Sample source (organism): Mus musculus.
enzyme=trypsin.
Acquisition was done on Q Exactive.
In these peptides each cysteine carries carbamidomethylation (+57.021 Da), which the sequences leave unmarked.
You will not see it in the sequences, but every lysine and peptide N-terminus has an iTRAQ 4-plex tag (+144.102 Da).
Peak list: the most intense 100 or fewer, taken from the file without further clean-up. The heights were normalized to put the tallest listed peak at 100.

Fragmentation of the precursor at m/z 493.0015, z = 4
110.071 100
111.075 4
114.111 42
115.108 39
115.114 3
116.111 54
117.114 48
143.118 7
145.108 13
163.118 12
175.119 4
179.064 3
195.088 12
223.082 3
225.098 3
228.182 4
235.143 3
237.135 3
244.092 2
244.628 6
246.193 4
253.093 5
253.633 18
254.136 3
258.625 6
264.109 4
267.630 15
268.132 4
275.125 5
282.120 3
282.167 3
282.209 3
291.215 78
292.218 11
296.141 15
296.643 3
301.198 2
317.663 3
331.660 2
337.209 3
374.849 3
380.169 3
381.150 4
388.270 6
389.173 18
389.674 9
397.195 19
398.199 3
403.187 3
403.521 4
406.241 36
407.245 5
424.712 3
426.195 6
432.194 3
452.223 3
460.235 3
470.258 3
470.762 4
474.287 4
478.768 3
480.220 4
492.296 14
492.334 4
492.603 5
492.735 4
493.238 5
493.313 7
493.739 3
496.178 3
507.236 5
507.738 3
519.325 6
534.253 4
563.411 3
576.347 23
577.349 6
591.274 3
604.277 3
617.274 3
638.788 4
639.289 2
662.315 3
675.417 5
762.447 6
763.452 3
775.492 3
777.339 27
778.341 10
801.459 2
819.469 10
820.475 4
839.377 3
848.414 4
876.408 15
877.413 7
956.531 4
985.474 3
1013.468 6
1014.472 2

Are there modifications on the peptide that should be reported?
Modifications to report: none.

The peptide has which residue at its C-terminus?
K, lysine.

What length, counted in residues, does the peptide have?
The peptide is 16 residues long.

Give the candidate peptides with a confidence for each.
HDHGADVHHGSVGLDK, probability 99%

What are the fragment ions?
  110.07 imm(H)
  291.22 y1
  116.11 reporter ion
  117.11 reporter ion
  114.11 reporter ion
  115.11 reporter ion
  406.24 y2
  777.34 b6
  576.35 y4
  397.20 b2
  389.17 b6 2+
  876.41 b7
  296.14 b4 2+
  267.63 b3 2+
  145.11 cleaved tag
  195.09 int HG
  292.22 y1 isotope
  819.47 y7
  778.34 b6 isotope
  389.67 b6 2+ isotope
  877.41 b7 isotope
  1013.47 b8
  762.45 y6
  519.33 y3
  577.35 y4 isotope
  258.63 b3-H2O 2+
  507.24 b8 2+
  407.25 y2 isotope
  675.42 y5
  275.13 int HH
  253.09 int DH
  264.11 int HGS-H2O
  848.41 a7
  638.79 b11-H2O 2+
  534.25 b3
  111.08 imm(H) isotope
  268.13 b3 2+ isotope
  956.53 y8
  403.52 b10 3+ isotope
  381.15 int DHGA
  820.48 y7 isotope
  478.77 y8 2+
  507.74 b8 2+ isotope
  282.12 int HGS
  432.19 b11 3+
  282.17 b1
  403.19 b10 3+
  398.20 b2 isotope
  470.26 y8-NH3 2+
  296.64 b4 2+ isotope
  225.10 int DH-CO
  237.14 int VH
  380.17 b6-H2O 2+
  591.27 b4
  985.47 a8
  662.32 b5
  115.11 reporter ion
  763.45 y6 isotope
  604.28 b10 2+
  331.66 b5 2+
  244.09 int GAD
  1014.47 b8 isotope
  639.29 b11-H2O 2+ isotope
  801.46 y7-H2O

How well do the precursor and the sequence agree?
Expected m/z 493.0024; deviation -1.9 ppm.